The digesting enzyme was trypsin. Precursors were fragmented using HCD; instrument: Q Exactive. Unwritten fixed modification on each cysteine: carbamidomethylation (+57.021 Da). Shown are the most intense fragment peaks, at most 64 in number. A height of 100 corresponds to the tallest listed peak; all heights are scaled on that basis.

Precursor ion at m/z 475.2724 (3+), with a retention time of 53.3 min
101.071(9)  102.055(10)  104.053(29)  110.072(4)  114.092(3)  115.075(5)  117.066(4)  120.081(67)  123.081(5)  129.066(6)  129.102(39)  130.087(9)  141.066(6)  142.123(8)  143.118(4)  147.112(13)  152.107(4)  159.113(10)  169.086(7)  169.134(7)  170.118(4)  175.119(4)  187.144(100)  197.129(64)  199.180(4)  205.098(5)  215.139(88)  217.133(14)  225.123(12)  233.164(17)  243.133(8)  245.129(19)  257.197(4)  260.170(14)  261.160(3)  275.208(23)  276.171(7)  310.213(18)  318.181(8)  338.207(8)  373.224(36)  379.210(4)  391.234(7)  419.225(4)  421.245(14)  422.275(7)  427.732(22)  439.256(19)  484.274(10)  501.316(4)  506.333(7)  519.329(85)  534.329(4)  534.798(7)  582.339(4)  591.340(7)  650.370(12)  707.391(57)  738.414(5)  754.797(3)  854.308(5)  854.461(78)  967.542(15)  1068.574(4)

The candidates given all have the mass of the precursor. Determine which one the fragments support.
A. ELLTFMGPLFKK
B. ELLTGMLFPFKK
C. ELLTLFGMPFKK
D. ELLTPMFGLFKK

Final answer: C, ELLTLFGMPFKK. A count of matched b and y ions gives 9 for A, 11 for B, 14 for C and 9 for D.

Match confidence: 99%
What each peak is:
102.055	a1
104.053	Imm-M
120.081	Imm-F
129.102	y1-H2O
130.087	y1-NH3
147.112	y1
205.098	internal FG
215.139	a2
217.133	internal PF-CO
225.123	b2-H2O
233.164	internal LF-CO
243.133	b2
245.129	internal PF
257.197	y2-H2O
260.170	y4 2+
261.160	internal LF
275.208	y2
276.171	internal FK
318.181	internal LFG
338.207	b3-H2O
373.224	internal PFK
419.225	internal TLFG
422.275	y3
427.732	y7 2+
439.256	b4-H2O
484.274	y8 2+
501.316	y4-H2O
519.329	y4
534.798	y9 2+
582.339	y10-H2O 2+
591.340	y10 2+
650.370	y5
707.391	y6
854.461	y7
967.542	y8